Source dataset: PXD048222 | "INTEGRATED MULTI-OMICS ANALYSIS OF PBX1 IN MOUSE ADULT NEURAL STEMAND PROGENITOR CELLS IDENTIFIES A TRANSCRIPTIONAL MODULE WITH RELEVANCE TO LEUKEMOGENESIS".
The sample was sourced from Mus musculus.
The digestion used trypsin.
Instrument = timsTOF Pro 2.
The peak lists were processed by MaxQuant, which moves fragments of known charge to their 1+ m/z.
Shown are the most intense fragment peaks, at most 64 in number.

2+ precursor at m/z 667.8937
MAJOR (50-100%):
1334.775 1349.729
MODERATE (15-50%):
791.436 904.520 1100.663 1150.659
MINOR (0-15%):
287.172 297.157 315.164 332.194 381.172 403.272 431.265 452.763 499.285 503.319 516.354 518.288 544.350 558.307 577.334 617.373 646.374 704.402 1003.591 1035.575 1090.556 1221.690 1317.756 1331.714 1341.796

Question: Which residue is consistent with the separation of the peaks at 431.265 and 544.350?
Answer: The separation is 113.085, consistent with leucine or isoleucine (L/I) at residue mass 113.084.

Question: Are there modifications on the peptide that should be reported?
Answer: Negative.

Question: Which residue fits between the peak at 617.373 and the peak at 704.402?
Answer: The separation is 87.029, consistent with serine (S) at residue mass 87.032.

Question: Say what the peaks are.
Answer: 617.373 y5; 704.402 y6; 791.436 y7; 904.520 y8; 452.763 y8^2; 1003.591 y9; 1150.659 y10; 1221.690 y11; 332.194 b3; 431.265 b4; 544.350 b5; 403.272 a4; 516.354 a5; 1334.775 precursor; 297.157 internal NSL-18; 315.164 internal NSL

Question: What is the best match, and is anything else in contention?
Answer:
1) LAFVLSSNSLKR - confident

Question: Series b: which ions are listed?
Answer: b3, b4 and b5.